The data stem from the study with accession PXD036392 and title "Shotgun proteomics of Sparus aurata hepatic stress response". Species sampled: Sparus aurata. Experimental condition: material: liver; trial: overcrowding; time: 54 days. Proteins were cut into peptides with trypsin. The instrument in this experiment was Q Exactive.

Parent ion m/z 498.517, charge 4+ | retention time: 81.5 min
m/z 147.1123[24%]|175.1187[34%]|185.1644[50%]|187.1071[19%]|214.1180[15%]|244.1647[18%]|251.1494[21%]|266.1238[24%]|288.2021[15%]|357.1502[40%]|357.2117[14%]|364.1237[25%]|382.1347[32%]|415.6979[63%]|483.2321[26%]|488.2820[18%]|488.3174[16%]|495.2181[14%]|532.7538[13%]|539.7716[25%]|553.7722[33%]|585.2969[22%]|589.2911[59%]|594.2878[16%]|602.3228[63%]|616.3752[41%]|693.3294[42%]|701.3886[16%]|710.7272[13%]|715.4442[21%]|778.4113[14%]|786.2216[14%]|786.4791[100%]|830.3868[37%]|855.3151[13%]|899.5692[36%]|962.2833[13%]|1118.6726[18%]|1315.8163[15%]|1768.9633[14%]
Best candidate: HQAQIDHYLALVNNQVK (99%)
PTMs: none
Calculated mass: 1990.0385 Da
Explained intensity: 41%
Bonds covered: 9 of 16
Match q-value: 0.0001
Organism: Sparus aurata
Assignments: 147.1123 y1; 266.1238 b2; 357.1502 int. NNQ; 357.2117 y3-17; 415.6979 b7^2+; 488.2820 y4; 553.7722 b9^2+; 585.2969 y5-17; 589.2911 b10^2+; 602.3228 y5; 693.3294 b6; 701.3886 y6; 830.3868 b7